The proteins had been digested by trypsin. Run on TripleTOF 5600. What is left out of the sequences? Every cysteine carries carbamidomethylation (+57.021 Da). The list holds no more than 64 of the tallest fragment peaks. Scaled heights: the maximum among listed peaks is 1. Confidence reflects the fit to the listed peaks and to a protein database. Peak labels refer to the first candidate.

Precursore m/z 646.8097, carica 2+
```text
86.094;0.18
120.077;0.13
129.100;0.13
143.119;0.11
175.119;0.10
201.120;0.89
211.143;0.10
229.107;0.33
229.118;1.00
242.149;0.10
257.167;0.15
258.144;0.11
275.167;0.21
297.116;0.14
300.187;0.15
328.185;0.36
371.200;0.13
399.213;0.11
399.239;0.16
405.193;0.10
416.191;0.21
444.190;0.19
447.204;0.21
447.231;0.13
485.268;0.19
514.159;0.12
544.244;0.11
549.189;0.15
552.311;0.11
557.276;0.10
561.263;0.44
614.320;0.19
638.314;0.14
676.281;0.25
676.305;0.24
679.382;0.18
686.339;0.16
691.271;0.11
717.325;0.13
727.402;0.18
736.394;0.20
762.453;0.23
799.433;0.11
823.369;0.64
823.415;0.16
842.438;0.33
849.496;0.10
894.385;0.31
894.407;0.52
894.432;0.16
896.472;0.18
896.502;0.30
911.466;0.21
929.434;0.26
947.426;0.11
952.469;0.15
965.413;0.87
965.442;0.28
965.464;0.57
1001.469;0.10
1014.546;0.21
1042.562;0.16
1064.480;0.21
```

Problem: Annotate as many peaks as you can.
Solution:
86.094 → imm. L/I
129.100 → y1-H2O+
201.120 → a2+
229.118 → b2+
242.149 → int. VAA
258.144 → y2-NH3+
275.167 → y2+
300.187 → a3+
328.185 → b3+
544.244 → y5-NH3+
561.263 → y5+
676.281 → y6+
823.369 → y7+
894.385 → y8+
947.426 → y9-H2O+
965.442 → y9+
1064.480 → y10+

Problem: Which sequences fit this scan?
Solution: DLVAAFDNGDQK [99%]

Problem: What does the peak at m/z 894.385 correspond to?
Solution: m/z 894.385, ion y8+, the last 8 residues (AFDNGDQK), charge 1+.

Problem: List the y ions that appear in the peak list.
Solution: y2, y5, y6, y7, y8, y9 and y10.

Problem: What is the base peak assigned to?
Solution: The peak at m/z 229.118 comes from b2+, that is, the first 2 residues (DL), charge 1+.